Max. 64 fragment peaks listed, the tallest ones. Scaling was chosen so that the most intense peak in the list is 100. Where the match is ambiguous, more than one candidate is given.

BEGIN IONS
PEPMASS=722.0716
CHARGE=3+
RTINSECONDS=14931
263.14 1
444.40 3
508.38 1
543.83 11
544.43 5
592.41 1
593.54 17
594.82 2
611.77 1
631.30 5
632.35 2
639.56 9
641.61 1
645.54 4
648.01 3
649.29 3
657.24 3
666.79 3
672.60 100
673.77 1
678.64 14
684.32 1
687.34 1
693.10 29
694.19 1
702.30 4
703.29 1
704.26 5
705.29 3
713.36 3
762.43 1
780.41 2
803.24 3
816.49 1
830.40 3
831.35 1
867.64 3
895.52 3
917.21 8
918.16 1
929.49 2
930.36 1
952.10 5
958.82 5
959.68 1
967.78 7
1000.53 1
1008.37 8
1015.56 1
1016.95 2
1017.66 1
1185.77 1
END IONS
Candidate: [+229.1629]-TGLTTLAQAVQAGYEVTVL - 0.90
PTMs: a TMT 6/10/11-plex tag on the N-terminus | Formula: C94[13C]4H163N22[15N]O31 | Theoretical neutral mass: 2163.1990 Da | Error: -2.8 ppm | Backbone bonds with an ion: 7 of 18 | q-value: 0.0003
Identified fragments:
b9²⁺: 543.83
b10²⁺: 593.54
b12²⁺: 693.10
b14²⁺: 803.24
b15²⁺: 867.64
b16²⁺: 917.21
b17²⁺: 967.78
b18-H2O²⁺: 1008.37

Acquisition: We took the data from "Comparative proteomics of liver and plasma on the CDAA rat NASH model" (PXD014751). Origin (species): Rattus norvegicus. Sample conditions: strain: Han Wistar (RjHan:WI); time: 12 weeks on diet; diet: CDAA and CSAA animals mixed in one TMT plex. The sample was digested using trypsin. Instrument: Orbitrap Fusion Lumos (fragmentation by CID). Fragments were measured at unit resolution, so match them within 0.5 m/z.